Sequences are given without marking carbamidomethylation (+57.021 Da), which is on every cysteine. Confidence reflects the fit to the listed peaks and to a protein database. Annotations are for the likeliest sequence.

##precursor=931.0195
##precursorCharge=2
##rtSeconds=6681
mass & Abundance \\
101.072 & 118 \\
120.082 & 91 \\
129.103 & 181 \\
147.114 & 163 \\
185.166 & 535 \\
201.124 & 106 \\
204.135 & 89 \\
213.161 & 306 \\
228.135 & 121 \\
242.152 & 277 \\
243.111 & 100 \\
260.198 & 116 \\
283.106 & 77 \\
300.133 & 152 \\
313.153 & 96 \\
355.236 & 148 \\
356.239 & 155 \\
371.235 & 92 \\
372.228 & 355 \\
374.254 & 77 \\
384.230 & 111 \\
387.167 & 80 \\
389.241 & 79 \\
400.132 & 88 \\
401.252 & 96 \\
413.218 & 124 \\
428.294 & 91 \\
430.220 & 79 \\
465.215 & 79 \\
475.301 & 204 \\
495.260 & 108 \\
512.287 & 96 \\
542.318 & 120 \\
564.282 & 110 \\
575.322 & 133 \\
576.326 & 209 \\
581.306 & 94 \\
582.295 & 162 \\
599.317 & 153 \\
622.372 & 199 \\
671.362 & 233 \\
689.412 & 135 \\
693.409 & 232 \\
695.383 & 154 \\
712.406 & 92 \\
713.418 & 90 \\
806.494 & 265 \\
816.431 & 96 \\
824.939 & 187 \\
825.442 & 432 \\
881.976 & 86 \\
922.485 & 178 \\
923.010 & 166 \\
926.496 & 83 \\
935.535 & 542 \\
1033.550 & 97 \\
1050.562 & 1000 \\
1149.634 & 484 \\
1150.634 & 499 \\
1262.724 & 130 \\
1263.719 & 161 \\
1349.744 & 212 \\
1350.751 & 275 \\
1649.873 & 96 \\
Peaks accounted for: 147.11 [y1 +K] | 374.25 [y3 +AR] | 475.30 [y4 +T] | 622.37 [y5 +F] | 693.41 [y6 +A] | 806.49 [y7 +L] | 935.54 [y8 +E] | 1050.56 [y9 +N(+0.98)] | 1149.63 [y10 +V] | 575.32 [y10^2] | 1262.72 [y11 +L] | 1349.74 [y12 +S] | 824.94 [y15^2 +GNQ] | 213.16 [b2 +VI] | 384.23 [b4 +GN] | 512.29 [b5 +Q] | 599.32 [b6 +S] | 712.41 [b7 +L] | 926.50 [b9 +VN(+0.98)] | 129.10 [y1-18] | 1033.55 [y9-17] | 816.43 [y15-17^2] | 495.26 [b5-17] | 581.31 [b6-18] | 582.30 [b6-17] | 695.38 [b7-17] | 185.17 [a2] | 201.12 [internal-SL] | 243.11 [internal-NQ] | 300.13 [internal-GNQ] | 387.17 [internal-GNQS] | 413.22 [internal-IGNQ] | 101.07 [imm(Q)] | 120.08 [imm(F)] | 1150.63 [y10 13C] | 1263.72 [y11 13C] | 1350.75 [y12 13C]
Proposed peptides:
1) VIGNQSLVN(+0.98)ELAFTARK (99%)
Mods: deamidation on N9; Calculated monoisotopic mass: 1860.0105 Da; Precursor error: +7.5 ppm; Protein: Delta(3,5)-Delta(2,4)-dienoyl-CoA isomerase, mitochondrial (ECH1, Q13011); Protein positions: 215-231; Species: Homo sapiens; Residues whose order the peaks leave open: V1-I2, G3-N4, A15-R16

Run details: Origin (species): Homo sapiens. Conditions of this sample: method: Q Exactive, LC-MS/MS. enzyme=trypsin. Fragmentation method: HCD.